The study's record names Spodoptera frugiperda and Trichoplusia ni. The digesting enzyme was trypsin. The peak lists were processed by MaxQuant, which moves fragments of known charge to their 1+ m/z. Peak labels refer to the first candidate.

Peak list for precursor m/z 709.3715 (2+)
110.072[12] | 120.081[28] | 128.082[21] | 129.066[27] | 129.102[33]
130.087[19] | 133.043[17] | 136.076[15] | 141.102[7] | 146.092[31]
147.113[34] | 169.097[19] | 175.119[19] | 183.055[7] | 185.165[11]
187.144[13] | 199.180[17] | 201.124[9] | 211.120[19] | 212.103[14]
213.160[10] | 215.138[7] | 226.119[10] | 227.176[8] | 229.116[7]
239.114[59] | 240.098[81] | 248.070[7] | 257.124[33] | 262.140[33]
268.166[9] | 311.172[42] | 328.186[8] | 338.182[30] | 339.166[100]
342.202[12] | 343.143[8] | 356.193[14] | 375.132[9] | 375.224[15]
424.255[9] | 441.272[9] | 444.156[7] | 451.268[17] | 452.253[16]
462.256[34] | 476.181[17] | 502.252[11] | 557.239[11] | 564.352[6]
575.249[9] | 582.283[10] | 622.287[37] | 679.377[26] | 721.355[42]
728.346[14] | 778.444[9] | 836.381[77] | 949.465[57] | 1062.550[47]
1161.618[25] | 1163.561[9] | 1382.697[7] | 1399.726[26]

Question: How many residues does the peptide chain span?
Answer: It contains 12 residues.

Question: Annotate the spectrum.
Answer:
y1-H2O 129.10
y1-NH3 130.09
immonium C(cam) 133.04
y1 147.11
internal VL-CO 185.17
internal LI-CO 199.18
internal SL 201.12
internal VL 213.16
internal LI 227.18
internal ID 229.12
b2-H2O 239.11
b2-NH3 240.10
internal C[Carbamidomethyl]S 248.07
b2 257.12
y2 262.14
internal IDV 328.19
b3-H2O 338.18
b3-NH3 339.17
internal LID 342.20
b3 356.19
internal DVC[Carbamidomethyl] 375.13
y3 375.22
internal VLID 441.27
b4-H2O 451.27
b4-NH3 452.25
y4 462.26
internal C[Carbamidomethyl]SLD 476.18
b5-H2O 564.35
y5 622.29
b6-H2O 679.38
y6 721.36
b7-H2O 778.44
y7 836.38
y8 949.47
y9 1062.55
y10 1161.62

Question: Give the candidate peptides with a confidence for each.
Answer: QQVLIDVC[Carbamidomethyl]SLDK (almost certain, 99%)